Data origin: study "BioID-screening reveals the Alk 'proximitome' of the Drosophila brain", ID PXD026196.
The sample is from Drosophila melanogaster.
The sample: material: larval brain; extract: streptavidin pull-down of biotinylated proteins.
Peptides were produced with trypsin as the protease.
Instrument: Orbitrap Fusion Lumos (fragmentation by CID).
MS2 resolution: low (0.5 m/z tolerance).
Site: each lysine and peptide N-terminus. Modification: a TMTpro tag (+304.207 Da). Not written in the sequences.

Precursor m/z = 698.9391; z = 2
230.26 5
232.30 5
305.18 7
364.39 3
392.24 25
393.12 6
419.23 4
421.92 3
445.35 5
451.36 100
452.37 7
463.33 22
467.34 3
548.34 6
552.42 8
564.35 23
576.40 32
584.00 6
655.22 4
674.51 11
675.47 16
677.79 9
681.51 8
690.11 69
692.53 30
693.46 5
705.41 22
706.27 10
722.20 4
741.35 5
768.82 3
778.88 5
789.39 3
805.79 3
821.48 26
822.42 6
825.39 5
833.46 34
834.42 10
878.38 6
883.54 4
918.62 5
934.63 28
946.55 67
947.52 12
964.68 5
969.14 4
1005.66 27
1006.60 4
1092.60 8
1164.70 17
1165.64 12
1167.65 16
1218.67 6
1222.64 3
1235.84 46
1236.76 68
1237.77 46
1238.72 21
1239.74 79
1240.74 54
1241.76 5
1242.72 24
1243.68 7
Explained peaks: y1+ +K at 451.36, y2+ +I at 564.35, y3+ +Q at 692.53, y4+ +E at 821.48, y5+ +L at 934.63, y6+ +A at 1005.66, b1+ +S at 392.24, b2+ +A at 463.33, b3+ +L at 576.40, b4+ +E at 705.41, b5+ +Q at 833.46, b6+ +I at 946.55, y3-H2O+ at 674.51, y3-NH3+ at 675.47, b2-H2O+ at 445.35, a1+ at 364.39, a3+ at 548.34, a6+ at 918.62, p-H2O++ at 690.11, b1+ isotope at 393.12, y1+ isotope at 452.37, y3+ isotope at 693.46, b4+ isotope at 706.27, y4+ isotope at 822.42, b5+ isotope at 834.42, b6+ isotope at 947.52, y6+ isotope at 1006.60
Possible sequences:
* SALEQIK [0.98]
Monoisotopic mass: 1395.8583 Da; Matched intensity: 54%; Bond coverage: 6 of 6; Order not shown by the fragments: none